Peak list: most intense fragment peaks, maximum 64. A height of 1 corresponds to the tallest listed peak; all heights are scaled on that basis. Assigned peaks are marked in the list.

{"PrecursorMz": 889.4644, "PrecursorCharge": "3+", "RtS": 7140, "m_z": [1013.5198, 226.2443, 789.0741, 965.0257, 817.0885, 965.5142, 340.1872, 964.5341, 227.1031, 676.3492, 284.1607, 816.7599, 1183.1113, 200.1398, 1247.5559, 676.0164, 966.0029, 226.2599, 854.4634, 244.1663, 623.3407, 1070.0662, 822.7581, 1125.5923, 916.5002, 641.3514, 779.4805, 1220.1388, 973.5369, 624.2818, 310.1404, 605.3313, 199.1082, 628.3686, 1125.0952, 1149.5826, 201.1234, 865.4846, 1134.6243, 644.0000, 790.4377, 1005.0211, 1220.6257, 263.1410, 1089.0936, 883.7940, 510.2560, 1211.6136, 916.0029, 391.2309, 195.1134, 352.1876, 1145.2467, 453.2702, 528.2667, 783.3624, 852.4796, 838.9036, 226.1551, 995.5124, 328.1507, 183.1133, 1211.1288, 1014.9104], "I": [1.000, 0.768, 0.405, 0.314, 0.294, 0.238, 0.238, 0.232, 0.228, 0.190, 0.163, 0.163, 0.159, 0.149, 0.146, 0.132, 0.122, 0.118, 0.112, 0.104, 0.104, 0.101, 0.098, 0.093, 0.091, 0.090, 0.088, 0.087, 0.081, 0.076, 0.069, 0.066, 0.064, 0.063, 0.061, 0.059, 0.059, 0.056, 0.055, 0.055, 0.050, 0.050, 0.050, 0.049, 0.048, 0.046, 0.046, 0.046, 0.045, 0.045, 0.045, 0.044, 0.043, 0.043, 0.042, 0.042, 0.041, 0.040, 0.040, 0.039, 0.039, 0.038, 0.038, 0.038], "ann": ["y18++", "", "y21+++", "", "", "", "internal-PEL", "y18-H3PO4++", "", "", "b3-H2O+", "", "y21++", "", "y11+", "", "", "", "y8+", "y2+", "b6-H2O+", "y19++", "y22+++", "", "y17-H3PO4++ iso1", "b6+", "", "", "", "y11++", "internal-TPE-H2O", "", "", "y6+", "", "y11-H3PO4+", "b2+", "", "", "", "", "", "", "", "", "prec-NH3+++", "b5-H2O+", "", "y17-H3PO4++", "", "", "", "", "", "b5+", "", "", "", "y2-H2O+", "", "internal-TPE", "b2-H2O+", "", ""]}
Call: ISTPELPPPVFIKPES[+79.9663]PEPVSTPK
ID confidence: 0.90
Theoretical neutral mass: 2665.3656 Da | Error: +2.2 ppm | Explained intensity: 47% | Bond coverage: 8 of 23 | From protein: AT4g05150/C17L7_70 (At4g05150, Q940N7) | Protein positions: 290-313 | Observed mass: 2665.371 Da | Residues the ladder does not order: I1-S2, P4-E5, P7-K13, P14-S16, P17-E18, P19-T22, P23-K24

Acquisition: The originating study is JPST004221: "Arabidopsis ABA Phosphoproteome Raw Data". Biological source: Arabidopsis thaliana. Digestion: trypsin. These are HCD spectra acquired on Q Exactive.